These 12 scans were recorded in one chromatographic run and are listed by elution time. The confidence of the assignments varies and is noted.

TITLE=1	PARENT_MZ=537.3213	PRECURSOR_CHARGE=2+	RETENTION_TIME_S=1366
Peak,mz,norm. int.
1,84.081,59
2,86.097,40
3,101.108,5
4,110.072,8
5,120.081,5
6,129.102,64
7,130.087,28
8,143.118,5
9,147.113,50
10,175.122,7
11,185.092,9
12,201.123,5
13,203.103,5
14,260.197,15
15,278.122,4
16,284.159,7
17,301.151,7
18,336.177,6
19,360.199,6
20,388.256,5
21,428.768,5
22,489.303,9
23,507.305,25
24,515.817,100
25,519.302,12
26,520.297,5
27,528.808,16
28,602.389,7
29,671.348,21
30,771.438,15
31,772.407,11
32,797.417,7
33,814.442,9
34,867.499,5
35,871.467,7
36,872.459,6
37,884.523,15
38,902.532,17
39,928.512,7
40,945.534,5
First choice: KGDK[Carbamyl]ITGAIK, probability 70% or K[Carbamyl]GDKITGAIK, probability 15%
Localization is not certain.
Assignments under the best match: 129.102 y1-18 | 84.081 imm. K-17 | 147.113 y1 | 86.097 imm. L/I | 130.087 y1-17 | 528.808 p-17^2 | 260.197 y2 | 489.303 y5 | 814.442 b8 | 797.417 b8-17 | 602.389 y6 | 928.512 y9-17 | 301.151 b3 | 945.534 y9 | 101.108 a1 | 388.256 y4

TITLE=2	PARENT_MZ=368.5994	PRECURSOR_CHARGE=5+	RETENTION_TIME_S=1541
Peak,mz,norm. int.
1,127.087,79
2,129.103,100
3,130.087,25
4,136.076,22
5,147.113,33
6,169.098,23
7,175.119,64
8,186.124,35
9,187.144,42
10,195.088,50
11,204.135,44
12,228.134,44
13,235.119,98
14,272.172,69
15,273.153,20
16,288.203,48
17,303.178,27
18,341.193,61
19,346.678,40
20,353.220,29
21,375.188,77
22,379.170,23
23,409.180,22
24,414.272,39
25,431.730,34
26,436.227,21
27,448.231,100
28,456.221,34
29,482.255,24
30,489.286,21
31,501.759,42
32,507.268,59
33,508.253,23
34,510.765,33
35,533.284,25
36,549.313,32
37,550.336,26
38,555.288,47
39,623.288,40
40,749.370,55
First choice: [Carbamyl]-TKPHVNVGTIGHVDHGK, probability 80% or TK[Carbamyl]PHVNVGTIGHVDHGK, probability 10%
Localization is not certain.
Assignments under the best match: 448.231 int PHVN | 129.103 y1-18 | 375.188 y7^2 | 341.193 y3 | 507.268 b4 | 749.370 y7 | 555.288 y5 | 204.135 y2 | 501.759 y10-18^2 | 346.678 y6^2 | 186.124 y2-18 | 456.221 y4 | 431.730 y8^2 | 147.113 y1 | 510.765 y10^2 | 130.087 y1-17 | 482.255 y9^2 | 409.180 int GHVD | 273.153 b2

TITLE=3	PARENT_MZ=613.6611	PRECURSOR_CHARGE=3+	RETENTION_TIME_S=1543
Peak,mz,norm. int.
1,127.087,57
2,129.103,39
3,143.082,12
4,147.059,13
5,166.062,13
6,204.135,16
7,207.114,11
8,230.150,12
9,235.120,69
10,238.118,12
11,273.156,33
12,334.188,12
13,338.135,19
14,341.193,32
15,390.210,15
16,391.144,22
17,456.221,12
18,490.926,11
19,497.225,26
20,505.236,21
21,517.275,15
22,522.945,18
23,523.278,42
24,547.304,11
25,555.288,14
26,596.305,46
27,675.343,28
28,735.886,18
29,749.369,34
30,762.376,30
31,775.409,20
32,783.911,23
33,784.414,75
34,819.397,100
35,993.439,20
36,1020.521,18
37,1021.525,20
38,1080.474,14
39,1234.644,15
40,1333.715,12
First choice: TK[Carbamyl]PHVNVGTIGHVDHGK, probability 35%
Assignments: 129.103 y1-18 | 749.369 y7 | 273.156 b2 | 341.193 y3 | 783.911 y15^2 | 1021.525 y10 iso1 | 1020.521 y10 | 522.945 y15^3 | 204.135 y2 | 555.288 y5 | 456.221 y4

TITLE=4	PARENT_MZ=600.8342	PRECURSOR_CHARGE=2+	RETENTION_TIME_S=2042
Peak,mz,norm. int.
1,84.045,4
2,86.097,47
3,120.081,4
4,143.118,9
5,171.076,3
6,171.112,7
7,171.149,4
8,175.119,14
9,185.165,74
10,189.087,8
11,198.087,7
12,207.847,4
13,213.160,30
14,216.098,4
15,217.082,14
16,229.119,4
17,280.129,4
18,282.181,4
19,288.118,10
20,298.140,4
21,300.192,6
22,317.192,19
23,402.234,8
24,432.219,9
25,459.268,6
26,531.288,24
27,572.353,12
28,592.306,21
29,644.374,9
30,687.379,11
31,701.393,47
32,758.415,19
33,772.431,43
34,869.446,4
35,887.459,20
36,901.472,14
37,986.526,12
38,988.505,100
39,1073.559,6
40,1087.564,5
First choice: unknown

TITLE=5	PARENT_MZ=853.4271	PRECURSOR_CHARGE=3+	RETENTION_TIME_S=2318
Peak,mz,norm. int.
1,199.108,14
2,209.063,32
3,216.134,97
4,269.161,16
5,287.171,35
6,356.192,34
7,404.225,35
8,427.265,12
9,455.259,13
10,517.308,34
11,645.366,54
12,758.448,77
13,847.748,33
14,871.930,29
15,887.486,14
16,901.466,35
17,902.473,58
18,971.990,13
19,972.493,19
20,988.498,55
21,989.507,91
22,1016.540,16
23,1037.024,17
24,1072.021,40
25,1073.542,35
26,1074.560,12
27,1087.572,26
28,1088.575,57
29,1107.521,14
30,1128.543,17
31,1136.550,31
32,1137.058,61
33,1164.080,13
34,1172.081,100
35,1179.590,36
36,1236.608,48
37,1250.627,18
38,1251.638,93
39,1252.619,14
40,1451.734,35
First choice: SKAEAESLYQSKYE[Carbamidomethyl]ELQITAGR, probability 60% or SKAEAESLYQSK[Carbamidomethyl]YEELQITAGR, probability 10%
Localization is not certain.
Assignments under the best match: 1172.081 y20^2 | 216.134 b2 | 758.448 y7 | 1137.058 y19^2 iso1 | 645.366 y6 | 1236.608 y10 | 1072.021 y18^2 | 404.225 y4 | 1073.542 y9 | 1451.734 y12 | 287.171 b3 | 517.308 y5 | 847.748 p-17^3 | 1136.550 y19^2 | 871.930 y14^2 | 972.493 y16^2 iso1 | 1128.543 b19^2 | 269.161 b3-18 | 1107.521 b10 | 199.108 b2-17 | 887.486 y8 | 1164.080 b20^2 | 971.990 y16^2

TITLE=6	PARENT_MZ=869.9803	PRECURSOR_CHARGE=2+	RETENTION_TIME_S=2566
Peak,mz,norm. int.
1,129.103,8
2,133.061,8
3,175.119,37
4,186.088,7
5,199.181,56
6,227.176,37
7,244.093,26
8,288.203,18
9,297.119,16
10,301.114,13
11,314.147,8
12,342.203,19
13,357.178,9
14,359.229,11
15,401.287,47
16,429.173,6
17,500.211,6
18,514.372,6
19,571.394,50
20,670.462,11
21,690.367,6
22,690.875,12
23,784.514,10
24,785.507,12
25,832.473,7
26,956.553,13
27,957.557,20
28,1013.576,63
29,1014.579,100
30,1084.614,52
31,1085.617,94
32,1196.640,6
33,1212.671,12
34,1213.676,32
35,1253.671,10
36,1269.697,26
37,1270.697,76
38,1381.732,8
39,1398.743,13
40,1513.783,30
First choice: LLDQGQAGD[Carbamidomethyl]NVGILLR, probability 75%
Assignments: 1013.576 y9 | 199.181 a2 | 1084.614 y10 | 571.394 y5 | 401.287 y3 | 175.119 y1 | 227.176 b2 | 1269.697 y12 | 244.093 int DQ | 342.203 b3 | 288.203 y2 | 301.114 int DQG | 956.553 y8 | 1212.671 y11 | 670.462 y6 | 357.178 int LDQ | 314.147 int QGQ | 186.088 int QG | 429.173 int DQGQ | 514.372 y4

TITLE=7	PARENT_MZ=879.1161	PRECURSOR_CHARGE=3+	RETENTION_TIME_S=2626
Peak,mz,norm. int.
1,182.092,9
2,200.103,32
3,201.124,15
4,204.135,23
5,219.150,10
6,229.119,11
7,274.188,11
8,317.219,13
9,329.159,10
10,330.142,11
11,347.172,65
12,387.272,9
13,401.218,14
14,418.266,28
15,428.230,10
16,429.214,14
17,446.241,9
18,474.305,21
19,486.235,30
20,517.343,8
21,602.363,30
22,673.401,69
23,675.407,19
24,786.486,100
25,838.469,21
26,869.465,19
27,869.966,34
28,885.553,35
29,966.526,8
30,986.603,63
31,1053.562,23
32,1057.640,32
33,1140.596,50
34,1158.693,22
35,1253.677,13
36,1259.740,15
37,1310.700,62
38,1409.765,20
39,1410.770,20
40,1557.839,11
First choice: EVASK[Carbamyl]TSDNAGDGTTTATVLAQSIVR, probability 40%
Assignments: 786.486 y7 | 673.401 y6 | 986.603 y9 | 885.553 y8 | 1057.640 y10 | 200.103 int AQ | 602.363 y5 | 1158.693 y11 | 474.305 y4 | 201.124 a2 | 1259.740 y12 | 274.188 y2 | 229.119 b2 | 387.272 y3

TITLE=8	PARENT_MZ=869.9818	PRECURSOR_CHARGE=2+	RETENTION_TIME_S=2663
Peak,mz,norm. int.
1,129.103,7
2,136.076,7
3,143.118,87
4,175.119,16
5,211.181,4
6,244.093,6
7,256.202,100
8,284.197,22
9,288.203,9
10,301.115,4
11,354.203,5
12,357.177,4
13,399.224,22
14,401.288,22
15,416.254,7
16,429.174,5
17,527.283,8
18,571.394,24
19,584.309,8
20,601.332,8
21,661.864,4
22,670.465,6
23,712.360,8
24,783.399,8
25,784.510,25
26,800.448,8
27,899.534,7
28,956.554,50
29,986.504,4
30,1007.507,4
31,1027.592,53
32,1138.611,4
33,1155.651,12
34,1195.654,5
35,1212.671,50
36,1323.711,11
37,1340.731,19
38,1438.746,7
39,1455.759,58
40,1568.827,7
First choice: [Carbamidomethyl]-LLDQGQAGDNVGILLR, probability 60%
Assignments: 256.202 a2 | 143.118 a1 | 1455.759 y14 | 1027.592 y10 | 956.554 y9 | 1212.671 y12 | 784.510 y7 | 571.394 y5 | 401.288 y3 | 399.224 b3 | 284.197 b2 | 1340.731 y13 | 175.119 y1 | 1155.651 y11 | 1323.711 y13-17 | 288.203 y2 | 584.309 b5 | 712.360 b6 | 527.283 b4 | 783.399 b7 | 899.534 y8 | 244.093 int DQ | 670.465 y6 | 1195.654 y12-17 | 429.174 int DQGQ | 301.115 int DQG | 357.177 int LDQ | 661.864 y13-18^2

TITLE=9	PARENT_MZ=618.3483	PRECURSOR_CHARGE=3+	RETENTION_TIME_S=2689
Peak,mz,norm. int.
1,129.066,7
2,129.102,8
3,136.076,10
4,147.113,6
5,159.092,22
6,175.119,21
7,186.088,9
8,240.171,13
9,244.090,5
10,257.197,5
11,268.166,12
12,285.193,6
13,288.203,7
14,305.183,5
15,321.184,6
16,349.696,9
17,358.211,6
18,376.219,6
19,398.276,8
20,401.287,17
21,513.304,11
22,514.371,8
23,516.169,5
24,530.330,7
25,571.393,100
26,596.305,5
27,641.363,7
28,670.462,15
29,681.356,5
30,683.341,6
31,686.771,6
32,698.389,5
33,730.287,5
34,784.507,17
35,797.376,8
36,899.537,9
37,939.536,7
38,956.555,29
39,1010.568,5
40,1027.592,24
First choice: [Carbamyl]-KLLDQGQAGDNVGILLR, probability 80% or K[Carbamyl]LLDQGQAGDNVGILLR, probability 10%
Localization is not certain.
Assignments under the best match: 571.393 y5 | 956.555 y9 | 1027.592 y10 | 175.119 y1 | 401.287 y3 | 784.507 y7 | 670.462 y6 | 268.166 b2-17 | 513.304 b4 | 349.696 b6^2 | 186.088 int QG | 899.537 y8 | 514.371 y4 | 398.276 b3 | 641.363 b5 | 288.203 y2 | 129.066 int AG | 939.536 y9-17 | 285.193 b2 | 321.184 b5^2 | 1010.568 y10-17 | 257.197 a2 | 681.356 b6-17 | 698.389 b6

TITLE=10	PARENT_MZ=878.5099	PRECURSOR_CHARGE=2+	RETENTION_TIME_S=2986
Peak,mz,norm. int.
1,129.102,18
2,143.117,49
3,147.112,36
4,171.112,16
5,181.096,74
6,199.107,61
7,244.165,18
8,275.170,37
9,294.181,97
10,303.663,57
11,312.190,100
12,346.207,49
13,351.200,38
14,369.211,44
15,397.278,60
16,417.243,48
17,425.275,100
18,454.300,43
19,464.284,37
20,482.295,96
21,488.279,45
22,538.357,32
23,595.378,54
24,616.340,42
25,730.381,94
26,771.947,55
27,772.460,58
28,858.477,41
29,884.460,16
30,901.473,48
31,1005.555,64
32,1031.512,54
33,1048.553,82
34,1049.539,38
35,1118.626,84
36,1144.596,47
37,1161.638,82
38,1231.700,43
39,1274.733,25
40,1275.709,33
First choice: GIPTLILFK[Carbamyl]NGAAAAQK, probability 90%
Calculated monoisotopic mass: 1755.0043 Da
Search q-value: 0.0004
Assignments: 312.190 int IPT | 425.275 int IPTL | 294.181 int IPT-18 | 482.295 b5 | 730.381 y8 | 1161.638 y11 | 1048.553 y10 | 181.096 int PT-18 | 199.107 int PT | 595.378 b6 | 1031.512 y10-17 | 143.117 a2 | 346.207 y3 | 901.473 y9 | 417.243 y4 | 1144.596 y11-17 | 488.279 y5 | 369.211 b4 | 454.300 a5 | 616.340 y7 | 351.200 b4-18 | 464.284 b5-18 | 275.170 y2 | 147.112 y1 | 538.357 int PTLIL | 129.102 y1-18 | 171.112 b2 | 884.460 y9-17

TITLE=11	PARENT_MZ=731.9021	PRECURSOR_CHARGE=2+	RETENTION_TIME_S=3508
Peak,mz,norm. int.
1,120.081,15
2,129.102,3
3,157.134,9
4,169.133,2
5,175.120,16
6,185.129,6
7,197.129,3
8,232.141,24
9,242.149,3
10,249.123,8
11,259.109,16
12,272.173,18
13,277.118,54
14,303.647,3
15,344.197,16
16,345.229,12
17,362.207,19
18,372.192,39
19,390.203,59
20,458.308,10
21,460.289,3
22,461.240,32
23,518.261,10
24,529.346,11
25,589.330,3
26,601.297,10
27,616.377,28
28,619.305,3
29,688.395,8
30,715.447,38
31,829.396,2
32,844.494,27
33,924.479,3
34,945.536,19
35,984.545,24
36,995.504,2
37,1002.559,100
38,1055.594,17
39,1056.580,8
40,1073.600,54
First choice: [Formyl]-FTLAGTEVSALLGR, probability 75% or FT[Formyl]LAGTEVSALLGR, probability 10%
Localization is not certain.
Assignments under the best match: 1002.559 y10 | 390.203 b3 | 277.118 b2 | 1073.600 y11 | 372.192 b3-18 | 715.447 y7 | 461.240 b4 | 616.377 y6 | 844.494 y8 | 984.545 y10-18 | 232.141 y2 | 362.207 a3 | 945.536 y9 | 1055.594 y11-18 | 175.120 y1 | 259.109 b2-18 | 120.081 imm. F | 345.229 y3 | 529.346 y5 | 458.308 y4 | 518.261 b5 | 601.297 b6-18 | 157.134 int LA-28 | 249.123 a2 | 185.129 int LA | 242.149 int LAG | 619.305 b6

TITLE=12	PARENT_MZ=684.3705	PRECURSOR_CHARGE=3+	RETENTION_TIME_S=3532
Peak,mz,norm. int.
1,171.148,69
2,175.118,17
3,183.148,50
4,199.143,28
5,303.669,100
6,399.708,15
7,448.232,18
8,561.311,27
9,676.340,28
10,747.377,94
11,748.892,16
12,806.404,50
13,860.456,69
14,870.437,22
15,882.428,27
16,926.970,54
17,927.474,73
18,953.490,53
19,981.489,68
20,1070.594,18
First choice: VVLQDFTGVPLLADIAAMR, carrying a sodium ion in place of a proton (+21.982 Da) at an undetermined site, probability 90%
Assignments: 747.377 y7 | 927.474 y17^2 iso1 | 860.456 y8 | 171.148 a2 | 981.489 b9 | 926.970 y17^2 | 806.404 y15^2 | 676.340 y6 | 199.143 b2 | 561.311 y5 | 882.428 b8 | 870.437 y16^2 | 448.232 y4 | 1070.594 y10 | 175.118 y1

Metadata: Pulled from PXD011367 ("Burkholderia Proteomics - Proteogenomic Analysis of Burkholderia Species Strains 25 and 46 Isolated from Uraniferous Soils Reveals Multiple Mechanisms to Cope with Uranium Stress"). The specimen is from Burkholderia sp. H5.7(2011). Experimental condition: strain: SRS-46; genome: SAMN08567954; material: cells; treatment: untreated (no uranium); dose: 0 µM uranium; time: 1 day; medium: 4 M medium with 0.04% yeast extract. The protease used was trypsin. Acquisition instrument: Q Exactive.